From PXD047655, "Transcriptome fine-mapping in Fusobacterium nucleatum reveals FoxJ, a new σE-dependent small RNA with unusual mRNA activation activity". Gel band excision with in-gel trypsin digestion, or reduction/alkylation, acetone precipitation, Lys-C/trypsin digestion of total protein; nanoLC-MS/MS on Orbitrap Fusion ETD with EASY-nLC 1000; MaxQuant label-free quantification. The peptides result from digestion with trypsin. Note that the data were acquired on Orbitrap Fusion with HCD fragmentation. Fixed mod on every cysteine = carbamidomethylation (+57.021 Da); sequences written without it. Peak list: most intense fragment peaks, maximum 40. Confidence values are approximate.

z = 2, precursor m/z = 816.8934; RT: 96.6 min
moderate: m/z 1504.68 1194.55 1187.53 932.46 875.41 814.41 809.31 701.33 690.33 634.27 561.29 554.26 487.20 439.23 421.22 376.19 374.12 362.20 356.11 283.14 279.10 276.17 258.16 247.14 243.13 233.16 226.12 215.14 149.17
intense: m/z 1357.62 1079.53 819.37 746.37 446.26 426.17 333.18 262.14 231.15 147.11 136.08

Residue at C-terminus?
K (lysine).

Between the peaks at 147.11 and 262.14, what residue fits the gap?
Between the peaks lies a gap of 115.03, matching aspartate (D), for which the residue mass is 115.03.

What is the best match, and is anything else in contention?
1. KFYDFIEEDLADK - 99%

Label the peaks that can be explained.
262.14 → y2
426.17 → FYD internal
147.11 → y1
333.18 → y3
136.08 → immonium Y
446.26 → y4
819.37 → y7
1357.62 → y11
1079.53 → y9
561.29 → y5
932.46 → y8
690.33 → y6
1194.55 → y10
215.14 → IE-CO internal
243.13 → IE internal
439.23 → b3
276.17 → b2
554.26 → b4
1187.53 → b9
814.41 → b6
1504.68 → y12
421.22 → b3-H2O
487.20 → IEED internal
258.16 → b2-H2O
374.12 → EED internal
701.33 → b5
356.11 → EED-H2O internal
279.10 → YD internal
376.19 → DFI internal

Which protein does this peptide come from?
Molybdate ABC transporter substrate-binding protein (HMPREF0397_0574, D5RBI9), residues 213 to 225.

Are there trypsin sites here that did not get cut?
1, on the C-terminal side of K1.

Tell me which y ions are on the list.
y1, y2, y3, y4, y5, y6, y7, y8, y9, y10, y11 and y12.